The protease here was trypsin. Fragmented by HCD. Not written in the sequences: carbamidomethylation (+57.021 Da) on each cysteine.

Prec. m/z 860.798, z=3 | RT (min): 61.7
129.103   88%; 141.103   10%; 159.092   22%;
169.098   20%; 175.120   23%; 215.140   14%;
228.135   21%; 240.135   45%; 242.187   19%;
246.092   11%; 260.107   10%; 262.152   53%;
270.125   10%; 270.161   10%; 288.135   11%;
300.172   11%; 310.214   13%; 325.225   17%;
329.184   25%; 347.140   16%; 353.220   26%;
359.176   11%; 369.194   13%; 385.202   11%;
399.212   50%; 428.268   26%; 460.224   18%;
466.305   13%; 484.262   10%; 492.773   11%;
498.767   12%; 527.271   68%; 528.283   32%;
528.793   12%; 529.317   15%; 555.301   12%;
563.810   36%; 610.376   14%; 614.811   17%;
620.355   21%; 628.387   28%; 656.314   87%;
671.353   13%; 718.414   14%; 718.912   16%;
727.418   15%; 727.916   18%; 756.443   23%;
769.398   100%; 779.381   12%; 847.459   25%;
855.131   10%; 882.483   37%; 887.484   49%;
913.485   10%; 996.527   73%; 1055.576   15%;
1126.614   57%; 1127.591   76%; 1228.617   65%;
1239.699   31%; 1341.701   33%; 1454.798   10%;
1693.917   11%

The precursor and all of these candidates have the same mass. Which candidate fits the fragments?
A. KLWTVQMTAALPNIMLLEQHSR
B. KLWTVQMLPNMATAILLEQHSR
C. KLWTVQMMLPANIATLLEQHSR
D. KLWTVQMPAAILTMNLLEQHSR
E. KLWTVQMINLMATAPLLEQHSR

KLWTVQMPAAILTMNLLEQHSR, choice D. In terms of matched b and y ions, the counts are 19 for A, 16 for B, 16 for C, 30 for D and 16 for E.

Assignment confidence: 0.99
Peak identities: 769.398 = y6 | 656.314 = y5 | 996.527 = y8 | 527.271 = y4 | 1228.617 = y10 | 1126.614 = b10 | 262.152 = y2 | 399.212 = y3 | 887.484 = b7 | 240.135 = internal-PAA | 882.483 = y7 | 563.810 = b10^2 | 1341.701 = y11 | 1239.699 = b11 | 628.387 = b5 | 353.220 = internal-PAAI | 428.268 = b3 | 329.184 = internal-TVQ | 847.459 = y15^2 | 175.120 = y1 | 756.443 = b6 | 159.092 = Imm-W | 228.135 = internal-VQ | 620.355 = b11^2 | 169.098 = internal-PA | 242.187 = b2 | 460.224 = internal-TVQM | 727.916 = b13^2 isotope | 614.811 = y10^2 | 718.912 = b13-NH3^2 | 347.140 = internal-TMN | 727.418 = b13^2 | 529.317 = b4 | 1055.576 = b9 | 610.376 = b5-H2O | 718.414 = b13-H2O^2 | 215.140 = internal-LT | 466.305 = internal-PAAIL | 671.353 = y11^2 | 498.767 = y8^2 | 555.301 = b10-NH3^2 | 1693.917 = y15 | 492.773 = b8^2 | 246.092 = internal-MN | 359.176 = internal-VQM | 300.172 = internal-LW | 288.135 = internal-WT | 385.202 = y6^2 | 260.107 = internal-QM | 270.125 = internal-WT-H2O | 855.131 = precursor-NH3^3 | 141.103 = internal-PA-CO | 1454.798 = y12 | 484.262 = b8-NH3^2